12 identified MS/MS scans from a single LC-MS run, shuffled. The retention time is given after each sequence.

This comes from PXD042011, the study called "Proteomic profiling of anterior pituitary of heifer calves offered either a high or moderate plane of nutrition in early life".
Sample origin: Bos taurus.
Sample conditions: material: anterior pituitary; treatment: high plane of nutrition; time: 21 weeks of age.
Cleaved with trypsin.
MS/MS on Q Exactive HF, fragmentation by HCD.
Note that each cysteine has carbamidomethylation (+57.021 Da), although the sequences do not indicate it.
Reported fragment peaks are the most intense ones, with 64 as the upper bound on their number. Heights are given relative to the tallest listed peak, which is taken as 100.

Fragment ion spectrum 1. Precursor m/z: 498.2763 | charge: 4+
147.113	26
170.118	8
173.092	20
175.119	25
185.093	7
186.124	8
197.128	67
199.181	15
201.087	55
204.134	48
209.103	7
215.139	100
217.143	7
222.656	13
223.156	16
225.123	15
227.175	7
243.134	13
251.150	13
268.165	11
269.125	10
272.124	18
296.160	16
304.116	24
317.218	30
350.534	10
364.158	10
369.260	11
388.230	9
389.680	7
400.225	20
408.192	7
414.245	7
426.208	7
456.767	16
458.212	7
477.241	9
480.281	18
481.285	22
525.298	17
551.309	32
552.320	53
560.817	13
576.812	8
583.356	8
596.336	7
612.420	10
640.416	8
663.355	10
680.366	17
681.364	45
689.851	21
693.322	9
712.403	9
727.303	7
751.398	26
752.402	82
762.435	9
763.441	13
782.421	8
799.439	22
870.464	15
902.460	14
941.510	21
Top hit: ILRAEESAAHLPEEIRR
Certainty: 99%
Assignments: 175.119 y1; 199.181 a2; 222.656 y3^2; 227.175 b2; 350.534 y8^3; 400.225 b7^2; 456.767 y7^2; 525.298 y8^2; 560.817 y9^2; 583.356 b5; 596.336 b11^2; 712.403 b6; 782.421 y6-NH3; 799.439 b7; 870.464 b8; 941.510 b9
Another precursor seems to contribute: EIAEAYLGK (2+), giving 147.113 y1; 204.134 y2; 243.134 b2; 317.218 y3; 480.281 y4; 680.366 y6; 751.398 y7
Retention time: 34.7 min

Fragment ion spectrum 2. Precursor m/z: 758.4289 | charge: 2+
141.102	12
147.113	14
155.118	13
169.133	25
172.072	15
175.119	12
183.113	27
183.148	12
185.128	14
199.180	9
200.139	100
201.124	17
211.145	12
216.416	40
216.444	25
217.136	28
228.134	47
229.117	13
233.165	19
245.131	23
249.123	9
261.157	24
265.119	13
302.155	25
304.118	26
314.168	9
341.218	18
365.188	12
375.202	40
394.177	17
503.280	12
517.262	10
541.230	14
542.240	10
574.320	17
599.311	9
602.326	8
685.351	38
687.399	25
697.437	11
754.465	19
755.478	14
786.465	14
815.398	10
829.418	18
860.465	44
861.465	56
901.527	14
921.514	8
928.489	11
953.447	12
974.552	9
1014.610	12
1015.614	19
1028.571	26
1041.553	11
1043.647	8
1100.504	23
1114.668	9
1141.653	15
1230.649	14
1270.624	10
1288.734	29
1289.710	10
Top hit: NIFLNQVLAEINK
Certainty: 99%
Assignments: 147.113 y1; 200.139 a2; 228.134 b2; 261.157 y2; 314.168 int(LAE); 341.218 int(QVL); 375.202 b3; 503.280 y4; 574.320 y5; 602.326 b5; 687.399 y6; 786.465 y7; 1028.571 y9; 1141.653 y10; 1288.734 y11
Retention time: 96.8 min

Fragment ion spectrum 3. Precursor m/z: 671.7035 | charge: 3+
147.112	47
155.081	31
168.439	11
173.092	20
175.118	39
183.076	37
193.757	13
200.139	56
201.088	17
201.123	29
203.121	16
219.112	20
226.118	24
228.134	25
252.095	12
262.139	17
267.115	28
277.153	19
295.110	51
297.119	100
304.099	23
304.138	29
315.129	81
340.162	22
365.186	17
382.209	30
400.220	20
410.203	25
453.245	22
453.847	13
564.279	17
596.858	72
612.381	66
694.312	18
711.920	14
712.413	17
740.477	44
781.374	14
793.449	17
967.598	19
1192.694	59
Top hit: EANIYMVPQNIKPVLQR
Certainty: 99%
Assignments: 173.092 a2; 175.118 y1; 183.076 b2-H2O; 200.139 int(NI-CO); 201.088 b2; 226.118 int(PQ); 228.134 int(NI); 267.115 int(YM-CO); 277.153 int(IY); 295.110 int(YM); 297.119 b3-H2O; 315.129 b3; 340.162 int(PQN); 410.203 b4-H2O; 453.245 int(PQNI); 596.858 y10^2; 612.381 y5; 711.920 y12^2; 740.477 y6; 793.449 y13^2; 967.598 y8; 1192.694 y10
Retention time: 64.5 min

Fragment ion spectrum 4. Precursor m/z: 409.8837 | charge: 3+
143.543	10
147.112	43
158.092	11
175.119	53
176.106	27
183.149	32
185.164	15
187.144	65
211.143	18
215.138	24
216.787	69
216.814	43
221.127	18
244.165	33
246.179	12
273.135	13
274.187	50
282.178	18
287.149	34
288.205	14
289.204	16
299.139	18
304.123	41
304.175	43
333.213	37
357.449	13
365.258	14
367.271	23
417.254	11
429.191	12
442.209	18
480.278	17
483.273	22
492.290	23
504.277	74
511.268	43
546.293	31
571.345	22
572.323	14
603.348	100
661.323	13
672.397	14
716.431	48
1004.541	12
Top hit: FRIEDSFSVK
Certainty: 99%
Assignments: 147.112 y1; 246.179 y2; 287.149 b2-NH3; 304.175 b2; 333.213 y3; 417.254 b3; 480.278 y4; 546.293 b4; 661.323 b5
Retention time: 50.7 min

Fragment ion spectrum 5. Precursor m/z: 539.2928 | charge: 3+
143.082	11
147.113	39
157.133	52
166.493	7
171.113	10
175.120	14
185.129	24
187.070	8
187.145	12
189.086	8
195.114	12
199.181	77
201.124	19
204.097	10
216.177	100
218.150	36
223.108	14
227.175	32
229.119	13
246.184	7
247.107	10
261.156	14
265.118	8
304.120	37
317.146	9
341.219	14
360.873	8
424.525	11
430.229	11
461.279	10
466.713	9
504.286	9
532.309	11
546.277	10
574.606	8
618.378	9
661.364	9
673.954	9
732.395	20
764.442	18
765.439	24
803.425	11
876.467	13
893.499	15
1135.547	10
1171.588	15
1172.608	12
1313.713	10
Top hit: STQLLQAAAAEASLNK
Certainty: 99%
Assignments: 147.113 y1; 189.086 b2; 261.156 y2; 317.146 b3; 430.229 b4; 461.279 y4; 532.309 y5; 732.395 y7; 803.425 y8
Retention time: 58.8 min

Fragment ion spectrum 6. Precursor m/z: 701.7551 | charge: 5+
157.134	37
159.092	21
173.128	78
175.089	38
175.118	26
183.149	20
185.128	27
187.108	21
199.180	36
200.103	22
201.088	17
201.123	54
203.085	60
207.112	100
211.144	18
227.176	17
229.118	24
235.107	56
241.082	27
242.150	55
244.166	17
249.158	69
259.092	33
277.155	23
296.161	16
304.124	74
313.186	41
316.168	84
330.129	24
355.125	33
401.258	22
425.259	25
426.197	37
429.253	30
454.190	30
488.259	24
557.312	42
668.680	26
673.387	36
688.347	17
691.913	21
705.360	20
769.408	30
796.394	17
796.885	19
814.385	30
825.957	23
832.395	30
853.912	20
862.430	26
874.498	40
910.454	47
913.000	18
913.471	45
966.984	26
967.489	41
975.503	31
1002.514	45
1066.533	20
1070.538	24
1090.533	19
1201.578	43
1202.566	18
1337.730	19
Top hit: MALIQMGSVEEAIQALIDLHNHDLGENHHLR
Certainty: 99%
Assignments: 175.089 a2; 175.118 y1; 203.085 b2; 313.186 int(AIQ); 316.168 b3; 330.129 int(EEA); 401.258 a4; 425.259 y3; 429.253 b4; 488.259 y8^2; 557.312 b5; 668.680 y17^3; 688.347 b6; 796.394 y13^2; 814.385 b8-H2O; 832.395 b8; 853.912 y14^2; 862.430 y7; 910.454 y15^2; 913.471 b9-H2O; 966.984 y16^2; 967.489 y16^2 13C; 975.503 y8; 1002.514 y17^2; 1066.533 y18^2; 1090.533 y9
Retention time: 99.1 min

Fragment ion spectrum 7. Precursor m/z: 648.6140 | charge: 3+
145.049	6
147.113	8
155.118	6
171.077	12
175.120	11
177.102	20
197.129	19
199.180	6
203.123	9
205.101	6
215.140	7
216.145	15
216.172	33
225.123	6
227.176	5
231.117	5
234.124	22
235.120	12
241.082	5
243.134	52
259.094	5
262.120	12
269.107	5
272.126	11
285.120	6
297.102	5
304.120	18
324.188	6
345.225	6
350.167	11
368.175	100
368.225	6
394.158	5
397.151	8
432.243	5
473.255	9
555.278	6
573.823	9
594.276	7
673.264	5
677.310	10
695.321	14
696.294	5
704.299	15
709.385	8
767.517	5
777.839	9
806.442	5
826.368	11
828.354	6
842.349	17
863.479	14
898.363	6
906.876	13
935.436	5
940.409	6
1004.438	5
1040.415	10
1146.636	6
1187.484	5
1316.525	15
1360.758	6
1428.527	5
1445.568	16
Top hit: VMHPETMNASGHDFEEL
Certainty: 99%
Assignments: 203.123 a2; 231.117 b2; 235.120 int(HP); 241.082 int(EE-H2O); 243.134 y2-H2O; 259.094 int(EE); 269.107 int(MH); 350.167 b3-H2O; 368.175 b3; 397.151 int(SGHD); 594.276 b5; 677.310 b6-H2O; 695.321 b6; 704.299 b13^2; 777.839 b14^2; 826.368 b7; 828.354 y7-H2O; 842.349 b15^2; 898.363 b16-NH3^2; 906.876 b16^2; 940.409 b8; 1004.438 y9
Retention time: 48.7 min

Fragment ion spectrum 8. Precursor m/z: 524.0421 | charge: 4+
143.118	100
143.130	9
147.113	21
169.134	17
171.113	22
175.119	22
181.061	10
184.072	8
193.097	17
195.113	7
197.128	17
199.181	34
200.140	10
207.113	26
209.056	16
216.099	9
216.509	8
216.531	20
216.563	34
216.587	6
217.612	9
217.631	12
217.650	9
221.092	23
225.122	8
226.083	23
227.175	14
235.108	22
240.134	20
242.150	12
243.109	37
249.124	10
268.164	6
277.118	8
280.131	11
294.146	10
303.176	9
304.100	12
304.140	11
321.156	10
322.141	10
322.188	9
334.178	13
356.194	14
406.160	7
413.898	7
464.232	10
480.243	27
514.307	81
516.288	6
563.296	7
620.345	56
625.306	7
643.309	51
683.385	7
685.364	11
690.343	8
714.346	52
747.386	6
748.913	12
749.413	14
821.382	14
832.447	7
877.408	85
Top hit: NQLLQKEPDLRLENVQR
Certainty: 99%
Assignments: 175.119 y1; 226.083 b2-NH3; 243.109 b2; 303.176 y2; 356.194 b3; 413.898 y10^3; 514.307 y8^2; 516.288 y4; 620.345 y10^2; 748.913 y12^2; 749.413 y12^2 13C
Retention time: 44.4 min

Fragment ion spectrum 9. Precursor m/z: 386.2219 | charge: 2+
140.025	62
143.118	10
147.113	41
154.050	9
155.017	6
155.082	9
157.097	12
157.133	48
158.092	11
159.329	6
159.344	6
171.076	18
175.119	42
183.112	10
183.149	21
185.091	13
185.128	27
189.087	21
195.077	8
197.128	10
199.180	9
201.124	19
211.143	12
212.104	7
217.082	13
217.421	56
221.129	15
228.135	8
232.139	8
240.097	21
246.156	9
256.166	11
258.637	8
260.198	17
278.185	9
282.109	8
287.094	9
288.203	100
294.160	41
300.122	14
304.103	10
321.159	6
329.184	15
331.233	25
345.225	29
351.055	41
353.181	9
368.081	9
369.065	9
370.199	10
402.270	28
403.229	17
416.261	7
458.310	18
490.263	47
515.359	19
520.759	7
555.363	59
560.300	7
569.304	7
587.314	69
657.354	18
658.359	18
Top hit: LAPSDLR
Certainty: 99%
Assignments: 157.133 a2; 158.092 y1-NH3; 175.119 y1; 185.128 b2; 288.203 y2; 294.160 y5^2; 403.229 y3; 490.263 y4; 569.304 y5-H2O; 587.314 y5; 658.359 y6
Retention time: 21.3 min

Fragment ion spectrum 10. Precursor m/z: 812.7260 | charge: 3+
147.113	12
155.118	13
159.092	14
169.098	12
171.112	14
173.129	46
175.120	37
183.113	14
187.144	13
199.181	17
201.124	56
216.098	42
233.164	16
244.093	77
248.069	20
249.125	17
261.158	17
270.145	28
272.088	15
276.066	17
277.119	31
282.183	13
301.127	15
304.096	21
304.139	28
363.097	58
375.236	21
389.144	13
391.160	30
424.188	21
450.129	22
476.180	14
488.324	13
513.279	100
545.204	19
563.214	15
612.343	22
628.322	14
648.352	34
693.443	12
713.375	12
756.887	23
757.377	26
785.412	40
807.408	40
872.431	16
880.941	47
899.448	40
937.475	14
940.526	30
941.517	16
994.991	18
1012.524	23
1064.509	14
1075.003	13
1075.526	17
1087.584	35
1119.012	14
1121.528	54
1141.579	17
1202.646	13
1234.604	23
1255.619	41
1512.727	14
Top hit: LSSCDLFTSAVNELNHCLSLR
Certainty: 99%
Assignments: 173.129 a2; 175.120 y1; 183.113 b2-H2O; 201.124 b2; 270.145 b3-H2O; 363.097 int(SCD); 375.236 y3; 450.129 int(SSCD); 476.180 int(SCDL); 488.324 y4; 545.204 b5-H2O; 563.214 b5; 628.322 y10^2; 648.352 y5; 713.375 y12^2; 756.887 y13^2; 785.412 y6; 807.408 y14^2; 872.431 y15-NH3^2; 880.941 y15^2; 899.448 y7; 937.475 y16^2; 994.991 y17^2; 1012.524 y8; 1075.003 b19^2; 1141.579 y9; 1255.619 y10
Retention time: 98.2 min

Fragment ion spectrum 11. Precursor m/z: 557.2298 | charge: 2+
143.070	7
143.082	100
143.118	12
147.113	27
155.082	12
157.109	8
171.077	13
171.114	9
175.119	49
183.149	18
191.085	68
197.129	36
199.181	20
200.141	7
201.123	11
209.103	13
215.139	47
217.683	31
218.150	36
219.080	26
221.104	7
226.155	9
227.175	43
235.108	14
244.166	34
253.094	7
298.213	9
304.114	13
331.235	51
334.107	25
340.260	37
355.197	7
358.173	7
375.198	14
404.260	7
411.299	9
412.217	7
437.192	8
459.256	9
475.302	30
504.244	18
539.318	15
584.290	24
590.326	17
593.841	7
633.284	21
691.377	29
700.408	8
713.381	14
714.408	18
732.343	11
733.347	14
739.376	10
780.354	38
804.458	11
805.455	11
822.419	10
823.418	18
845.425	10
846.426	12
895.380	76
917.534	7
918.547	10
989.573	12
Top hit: SMDFEEAER
Certainty: 99%
Assignments: 157.109 y1-H2O; 175.119 y1; 191.085 a2; 219.080 b2; 334.107 b3; 358.173 y3-NH3; 375.198 y3; 504.244 y4; 633.284 y5; 780.354 y6; 895.380 y7
Retention time: 27.2 min

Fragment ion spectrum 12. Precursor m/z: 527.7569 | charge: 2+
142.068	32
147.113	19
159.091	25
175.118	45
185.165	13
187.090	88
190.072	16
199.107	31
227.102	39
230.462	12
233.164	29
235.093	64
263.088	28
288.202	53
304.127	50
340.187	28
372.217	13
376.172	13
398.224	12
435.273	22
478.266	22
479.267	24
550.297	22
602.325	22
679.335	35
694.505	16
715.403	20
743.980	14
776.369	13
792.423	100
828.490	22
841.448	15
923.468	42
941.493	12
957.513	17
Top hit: MMLEDFIR
Certainty: 99%
Assignments: 175.118 y1; 235.093 a2; 263.088 b2; 288.202 y2; 376.172 b3; 435.273 y3; 550.297 y4; 679.335 y5; 792.423 y6; 923.468 y7
Retention time: 75.6 min